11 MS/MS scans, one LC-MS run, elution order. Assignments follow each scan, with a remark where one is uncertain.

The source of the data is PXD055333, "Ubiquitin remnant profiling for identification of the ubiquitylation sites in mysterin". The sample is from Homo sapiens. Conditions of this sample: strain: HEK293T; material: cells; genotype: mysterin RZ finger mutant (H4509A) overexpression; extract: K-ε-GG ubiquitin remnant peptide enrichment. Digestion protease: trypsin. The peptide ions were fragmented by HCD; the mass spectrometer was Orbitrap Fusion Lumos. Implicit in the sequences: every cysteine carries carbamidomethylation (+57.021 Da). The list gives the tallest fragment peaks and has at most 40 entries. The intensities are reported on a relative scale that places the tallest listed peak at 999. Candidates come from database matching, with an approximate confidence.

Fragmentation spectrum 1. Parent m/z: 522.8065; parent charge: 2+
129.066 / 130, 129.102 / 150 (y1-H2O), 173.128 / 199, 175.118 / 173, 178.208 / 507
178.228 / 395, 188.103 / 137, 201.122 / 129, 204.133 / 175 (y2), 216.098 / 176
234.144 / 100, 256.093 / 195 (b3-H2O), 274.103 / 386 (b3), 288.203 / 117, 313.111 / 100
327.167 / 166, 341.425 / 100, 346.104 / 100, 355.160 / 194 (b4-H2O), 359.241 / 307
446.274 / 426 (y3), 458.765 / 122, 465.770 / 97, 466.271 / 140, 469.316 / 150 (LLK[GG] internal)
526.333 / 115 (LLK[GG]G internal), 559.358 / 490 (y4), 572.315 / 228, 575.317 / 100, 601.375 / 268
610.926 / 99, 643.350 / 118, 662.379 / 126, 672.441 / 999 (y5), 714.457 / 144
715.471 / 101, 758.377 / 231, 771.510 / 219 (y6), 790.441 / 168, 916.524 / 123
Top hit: GDTVLLK[GG]GK (confident, 98%)
Protein match: Transitional endoplasmic reticulum ATPase (VCP, P55072)
Location: 54-62
Species: Homo sapiens

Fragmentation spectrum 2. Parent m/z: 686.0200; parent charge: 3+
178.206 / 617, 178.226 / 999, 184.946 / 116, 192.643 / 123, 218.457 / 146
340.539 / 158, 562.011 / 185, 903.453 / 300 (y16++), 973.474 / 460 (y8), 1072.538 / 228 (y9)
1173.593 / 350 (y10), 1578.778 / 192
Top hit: HLSPYATLTVGDSSHK[GG]TK (tentative, 55%)

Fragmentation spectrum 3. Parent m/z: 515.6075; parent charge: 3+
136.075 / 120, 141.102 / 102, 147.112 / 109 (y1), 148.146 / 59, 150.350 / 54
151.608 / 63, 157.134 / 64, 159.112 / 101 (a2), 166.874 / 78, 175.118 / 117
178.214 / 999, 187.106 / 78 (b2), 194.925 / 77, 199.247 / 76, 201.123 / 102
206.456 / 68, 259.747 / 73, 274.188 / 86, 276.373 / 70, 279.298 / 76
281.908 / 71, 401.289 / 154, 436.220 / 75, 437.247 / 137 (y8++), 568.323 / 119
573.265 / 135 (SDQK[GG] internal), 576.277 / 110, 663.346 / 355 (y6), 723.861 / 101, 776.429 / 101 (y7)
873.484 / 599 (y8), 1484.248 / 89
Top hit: VSDQK[GG]PLGSWSVK (fairly confident, 90%)
Protein match: Nucleolar protein 11 (NOL11, Q9H8H0)
Location: 48-60
Species: Homo sapiens

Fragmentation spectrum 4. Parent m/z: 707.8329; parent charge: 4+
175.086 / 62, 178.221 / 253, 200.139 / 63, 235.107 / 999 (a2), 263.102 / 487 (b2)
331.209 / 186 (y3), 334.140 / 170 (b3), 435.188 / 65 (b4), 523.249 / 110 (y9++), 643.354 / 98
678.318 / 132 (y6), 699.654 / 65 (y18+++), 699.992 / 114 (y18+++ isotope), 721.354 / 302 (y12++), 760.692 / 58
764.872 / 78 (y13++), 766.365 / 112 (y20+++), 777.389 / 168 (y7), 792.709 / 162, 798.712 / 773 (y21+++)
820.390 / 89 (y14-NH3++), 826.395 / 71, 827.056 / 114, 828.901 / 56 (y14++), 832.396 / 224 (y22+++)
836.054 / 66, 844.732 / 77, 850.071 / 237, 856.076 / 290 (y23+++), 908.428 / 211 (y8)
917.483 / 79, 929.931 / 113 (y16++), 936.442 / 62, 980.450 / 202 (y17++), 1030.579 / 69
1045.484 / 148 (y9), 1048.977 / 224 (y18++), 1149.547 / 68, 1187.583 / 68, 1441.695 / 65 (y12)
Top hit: DFATPSLHTSDQSPGK[GG]HMVTMDGVR (confident, 99%)
Protein match: E3 ubiquitin-protein ligase RNF213 (RNF213, Q63HN8)
Location: 2261-2285
Species: Homo sapiens

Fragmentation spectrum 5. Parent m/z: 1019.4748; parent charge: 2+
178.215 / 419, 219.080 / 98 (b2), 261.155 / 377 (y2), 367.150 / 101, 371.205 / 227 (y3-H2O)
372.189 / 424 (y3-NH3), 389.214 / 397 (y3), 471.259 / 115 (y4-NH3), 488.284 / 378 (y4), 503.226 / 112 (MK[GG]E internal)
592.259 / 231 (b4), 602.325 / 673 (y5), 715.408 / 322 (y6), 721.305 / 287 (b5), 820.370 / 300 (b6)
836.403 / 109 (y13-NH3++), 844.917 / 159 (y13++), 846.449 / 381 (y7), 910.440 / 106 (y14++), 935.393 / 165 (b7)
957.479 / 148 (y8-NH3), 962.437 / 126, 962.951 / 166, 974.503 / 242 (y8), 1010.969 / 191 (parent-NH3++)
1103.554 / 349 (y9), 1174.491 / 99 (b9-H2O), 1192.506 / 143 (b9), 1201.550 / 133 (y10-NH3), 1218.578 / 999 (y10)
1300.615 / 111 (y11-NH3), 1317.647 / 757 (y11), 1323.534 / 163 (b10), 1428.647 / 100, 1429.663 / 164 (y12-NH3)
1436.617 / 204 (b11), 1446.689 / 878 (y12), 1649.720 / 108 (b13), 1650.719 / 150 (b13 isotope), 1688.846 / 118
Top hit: MSMK[GG]EVDEQMLNVQNK (confident, 99%)

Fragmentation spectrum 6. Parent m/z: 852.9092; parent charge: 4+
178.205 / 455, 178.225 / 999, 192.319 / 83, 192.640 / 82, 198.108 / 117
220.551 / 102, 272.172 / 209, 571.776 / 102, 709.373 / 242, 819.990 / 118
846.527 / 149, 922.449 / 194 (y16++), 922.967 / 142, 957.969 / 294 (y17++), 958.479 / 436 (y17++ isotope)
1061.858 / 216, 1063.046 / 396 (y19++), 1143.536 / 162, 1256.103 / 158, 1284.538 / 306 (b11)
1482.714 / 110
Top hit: EVLCDHMVDGQPLAEDSGLHIIAACNPYRK (tentative, 60%)

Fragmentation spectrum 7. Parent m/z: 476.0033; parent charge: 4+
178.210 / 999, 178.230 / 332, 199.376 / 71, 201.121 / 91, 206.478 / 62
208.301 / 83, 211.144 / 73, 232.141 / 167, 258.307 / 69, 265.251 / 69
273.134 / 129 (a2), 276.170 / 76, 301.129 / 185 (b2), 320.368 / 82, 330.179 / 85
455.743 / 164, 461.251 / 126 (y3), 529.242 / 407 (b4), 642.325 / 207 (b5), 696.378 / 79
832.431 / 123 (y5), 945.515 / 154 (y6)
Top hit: HYLDINTVLEK[GG]WQK (fairly confident, 90%)
Protein match: E3 ubiquitin-protein ligase RNF213 (RNF213, Q63HN8)
Location: 3172-3185
Species: Homo sapiens

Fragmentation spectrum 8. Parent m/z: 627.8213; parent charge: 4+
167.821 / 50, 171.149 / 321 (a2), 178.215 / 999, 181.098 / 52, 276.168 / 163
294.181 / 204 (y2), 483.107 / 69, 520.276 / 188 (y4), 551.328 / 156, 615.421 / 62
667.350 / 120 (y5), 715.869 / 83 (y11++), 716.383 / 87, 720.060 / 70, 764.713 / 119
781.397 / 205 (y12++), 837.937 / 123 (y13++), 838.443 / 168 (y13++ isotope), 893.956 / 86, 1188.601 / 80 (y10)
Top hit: VVQDTYQIMK[GG]VEGHVFPEFK (fairly confident, 90%)
Protein match: Hepatocyte growth factor-regulated tyrosine kinase substrate (HGS, O14964)
Location: 127-146
Species: Homo sapiens

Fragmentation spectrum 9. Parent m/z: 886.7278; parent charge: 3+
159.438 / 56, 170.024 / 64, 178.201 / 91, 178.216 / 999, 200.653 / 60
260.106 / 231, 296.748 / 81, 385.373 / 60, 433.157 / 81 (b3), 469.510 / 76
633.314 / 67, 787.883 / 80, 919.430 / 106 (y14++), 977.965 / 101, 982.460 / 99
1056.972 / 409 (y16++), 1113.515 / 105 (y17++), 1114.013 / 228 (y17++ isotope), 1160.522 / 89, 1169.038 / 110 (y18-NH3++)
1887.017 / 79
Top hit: [Acetyl]-MMQICDTYNQK[GG]HSLFNAMNR (tentative, 60%)

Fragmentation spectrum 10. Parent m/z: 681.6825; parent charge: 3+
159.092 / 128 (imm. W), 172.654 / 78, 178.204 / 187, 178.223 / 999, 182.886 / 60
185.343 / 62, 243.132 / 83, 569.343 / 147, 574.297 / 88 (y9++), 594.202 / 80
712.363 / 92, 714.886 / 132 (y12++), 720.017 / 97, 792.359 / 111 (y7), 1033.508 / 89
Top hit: WEDAIPLALK[GG]MATEQGR (tentative, 60%)

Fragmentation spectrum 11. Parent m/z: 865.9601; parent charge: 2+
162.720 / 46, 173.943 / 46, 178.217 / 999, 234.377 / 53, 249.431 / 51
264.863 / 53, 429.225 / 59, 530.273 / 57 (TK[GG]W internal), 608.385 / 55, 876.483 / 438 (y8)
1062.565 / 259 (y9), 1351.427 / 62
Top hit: [Gln->pyro-Glu]-QTITK[GG]WPGDILAYK (tentative, 60%)